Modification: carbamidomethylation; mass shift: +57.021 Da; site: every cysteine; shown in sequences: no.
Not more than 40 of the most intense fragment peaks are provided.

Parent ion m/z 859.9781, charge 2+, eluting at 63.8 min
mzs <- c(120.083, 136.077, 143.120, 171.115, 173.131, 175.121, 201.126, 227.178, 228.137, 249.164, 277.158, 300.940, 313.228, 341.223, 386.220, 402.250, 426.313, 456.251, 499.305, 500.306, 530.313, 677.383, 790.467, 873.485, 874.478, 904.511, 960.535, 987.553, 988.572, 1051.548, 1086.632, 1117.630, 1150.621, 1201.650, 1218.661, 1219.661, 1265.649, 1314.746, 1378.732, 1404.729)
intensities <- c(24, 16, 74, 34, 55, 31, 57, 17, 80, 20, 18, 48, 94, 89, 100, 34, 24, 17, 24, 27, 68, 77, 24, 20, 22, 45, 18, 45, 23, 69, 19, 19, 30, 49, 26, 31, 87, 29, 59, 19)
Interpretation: GIGIIDVM(+15.99)NLFGAGAVR, confident, 99%
Modifications: oxidation on M8; Calculated mass: 1717.9185 Da; Mass error: +13.4 ppm; Matched intensity: 62%; Bond coverage: 12 of 16; Residues whose order the peaks leave open: G1-I2, G12-A13, G14-V16
Fragment annotation:
F immonium: 120.083
a2: 143.120
b2: 171.115
y1: 175.121
internal-II: 227.178
b3: 228.137
a4: 313.228
b4: 341.223
y4: 402.250
y6: 530.313
y7: 677.383
y8: 790.467
y9: 904.511
y10-CH4SO: 987.553
y10: 1051.548
y11: 1150.621
y12-CH4SO: 1201.650
y12: 1265.649
y13: 1378.732

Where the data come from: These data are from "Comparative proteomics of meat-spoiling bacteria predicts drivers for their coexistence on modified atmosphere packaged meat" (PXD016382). Sample details: material: bacterial cells; medium: meat simulation medium; time: exponential growth phase. Proteolysis was carried out with trypsin. MS instrument: Q Exactive HF-X | fragmentation: HCD.